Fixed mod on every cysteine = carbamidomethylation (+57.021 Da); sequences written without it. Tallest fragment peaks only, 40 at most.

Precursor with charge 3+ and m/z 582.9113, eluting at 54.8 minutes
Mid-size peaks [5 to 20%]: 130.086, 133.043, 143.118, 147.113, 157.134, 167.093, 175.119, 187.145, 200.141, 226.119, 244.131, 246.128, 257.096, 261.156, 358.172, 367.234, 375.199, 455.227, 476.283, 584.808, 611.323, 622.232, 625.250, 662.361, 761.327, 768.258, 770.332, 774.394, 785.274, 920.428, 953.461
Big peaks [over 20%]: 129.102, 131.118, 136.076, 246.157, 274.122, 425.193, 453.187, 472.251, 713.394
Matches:
1) LCM[+15.9949]GSGLNLCEPNNK with an aluminium ion in place of three protons (+23.958 Da); the site is not settled, 0.90
Protein's organism: Homo sapiens
Ion assignments: 129.102 = y1-H2O, 130.086 = y1-NH3, 133.043 = Imm-C(cam), 147.113 = y1, 244.131 = y2-NH3, 246.128 = a2, 261.156 = y2, 274.122 = b2, 358.172 = y3-NH3, 375.199 = y3, 455.227 = y4-NH3, 472.251 = y4, 622.232 = b6, 625.250 = y5, 768.258 = y6-NH3, 785.274 = y6

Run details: This sample is of Homo sapiens origin. Recorded for this sample: material: wound fluid; clinical group: fingertip amputation wound; treatment: silicone finger cap. Peptides were generated by digestion with trypsin. MS/MS acquired on Q Exactive HF.